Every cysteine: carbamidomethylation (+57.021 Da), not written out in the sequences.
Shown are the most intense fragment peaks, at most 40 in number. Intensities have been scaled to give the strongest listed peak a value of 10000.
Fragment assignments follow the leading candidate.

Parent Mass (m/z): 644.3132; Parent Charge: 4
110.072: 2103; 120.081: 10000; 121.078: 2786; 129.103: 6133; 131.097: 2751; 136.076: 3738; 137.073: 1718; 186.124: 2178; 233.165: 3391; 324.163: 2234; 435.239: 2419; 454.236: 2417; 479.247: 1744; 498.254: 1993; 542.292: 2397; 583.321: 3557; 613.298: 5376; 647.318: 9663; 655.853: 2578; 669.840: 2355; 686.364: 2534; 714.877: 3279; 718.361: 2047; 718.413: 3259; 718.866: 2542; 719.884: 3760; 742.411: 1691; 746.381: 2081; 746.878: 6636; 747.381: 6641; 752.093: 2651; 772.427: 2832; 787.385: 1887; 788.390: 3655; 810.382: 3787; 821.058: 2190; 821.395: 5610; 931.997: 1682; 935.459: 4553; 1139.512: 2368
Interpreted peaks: {"435.239": "y(3) +IM(ox)R", "647.318": "y(5) +PD", "324.163": "y(5)++", "810.382": "y(6) +Y", "498.254": "y(8)++ +GK", "613.298": "y(10)++ +TE", "669.840": "y(11)++ +L", "718.361": "y(12)++ +P", "479.247": "y(12)+++", "746.878": "y(13)++ +G", "821.058": "y(20)+++", "788.390": "b(6)", "935.459": "b(7) +F", "1139.512": "b(9) +M(ox)G", "583.321": "y(5)-CH4SO", "746.381": "y(6)-CH4SO", "686.364": "y(12)-CH4SO++", "714.877": "y(13)-CH4SO++", "233.165": "a(2)", "186.124": "internal-GK", "110.072": "immonium H", "120.081": "immonium F", "136.076": "immonium Y", "718.866": "y(12)++ isotope", "747.381": "y(13)++ isotope", "821.395": "y(20)+++ isotope"}
Best match: IFFHGWFM(ox)GPLTEGKYPDIM(ox)R - 0.99
PTMs: oxidation on M8 and oxidation on M20
Chemical formula: C122H172N28O30S2
Calculated mass: 2573.2236 Da
Precursor error: +0.1 ppm
Bond coverage: 11 of 20
Source protein: Myrosinase 1 (TGG1, P37702)
Position in protein: 298-318
Species: Arabidopsis thaliana
Neutral mass: 2573.224 Da
Residues whose order the peaks leave open: F2-W6, T12-E13, G14-K15, P17-D18, I19-R21

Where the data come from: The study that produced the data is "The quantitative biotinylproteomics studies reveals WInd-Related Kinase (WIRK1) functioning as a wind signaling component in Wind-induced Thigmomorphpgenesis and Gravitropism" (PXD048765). The sample was prepared from Arabidopsis thaliana. Sample conditions: material: aerial parts; treatment: wind 4 m/s for 5 min; genotype: MKK1-TurboID transgenic. Run on Orbitrap Fusion Lumos.